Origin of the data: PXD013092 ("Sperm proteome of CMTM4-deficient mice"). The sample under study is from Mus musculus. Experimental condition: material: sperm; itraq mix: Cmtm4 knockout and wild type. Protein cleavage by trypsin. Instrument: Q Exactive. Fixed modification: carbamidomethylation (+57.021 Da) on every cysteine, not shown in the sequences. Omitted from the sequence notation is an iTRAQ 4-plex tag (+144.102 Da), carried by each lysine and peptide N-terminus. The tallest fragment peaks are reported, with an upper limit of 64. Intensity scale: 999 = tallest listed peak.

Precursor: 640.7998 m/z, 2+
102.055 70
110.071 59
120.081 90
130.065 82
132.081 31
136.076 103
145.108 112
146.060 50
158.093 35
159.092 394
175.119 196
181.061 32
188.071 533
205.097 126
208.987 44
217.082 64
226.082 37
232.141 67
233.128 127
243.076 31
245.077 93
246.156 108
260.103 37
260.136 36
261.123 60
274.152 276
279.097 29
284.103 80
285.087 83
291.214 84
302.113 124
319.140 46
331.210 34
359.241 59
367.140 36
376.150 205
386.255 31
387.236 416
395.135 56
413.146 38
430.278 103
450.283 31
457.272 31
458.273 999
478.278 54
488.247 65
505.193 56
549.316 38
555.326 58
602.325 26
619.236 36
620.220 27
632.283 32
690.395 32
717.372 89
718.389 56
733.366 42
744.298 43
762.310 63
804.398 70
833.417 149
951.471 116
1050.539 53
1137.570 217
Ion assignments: [(205.097, "y(1)+ +W"), (319.140, "y(2)+ +N"), (274.152, "b(1)+ +E"), (387.236, "b(2)+ +L"), (458.273, "b(3)+ +A"), (555.326, "b(4)+ +P"), (718.389, "b(5)+ +Y"), (833.417, "b(6)+ +D"), (302.113, "y(2)-NH3+"), (246.156, "a(1)+"), (359.241, "a(2)+"), (430.278, "a(3)+"), (690.395, "a(5)+"), (632.283, "precursor-NH3++"), (217.082, "int(DE-CO)"), (233.128, "int(PY-CO)"), (245.077, "int(DE)"), (261.123, "int(PY)"), (279.097, "int(YD)"), (376.150, "int(PYD)"), (505.193, "int(PYDE)"), (619.236, "int(PYDEN)"), (102.055, "E immonium"), (136.076, "Y immonium"), (159.092, "W immonium"), (145.108, "whole tag")]
ID: ELAPYDENW
Estimated probability: 0.99
PTMs: only the fixed ones; Chemical formula: C56[13C]3H81N12[15N]O19; Theoretical neutral mass: 1279.5843 Da; Backbone bonds with an ion: 8 of 8; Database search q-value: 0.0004; From protein: Small ribosomal subunit protein eS19 (Rps19, Q9CZX8); Position in protein: 44-52; Organism: Mus musculus; Observed mass: 1279.585 Da; Residues the ladder does not order: none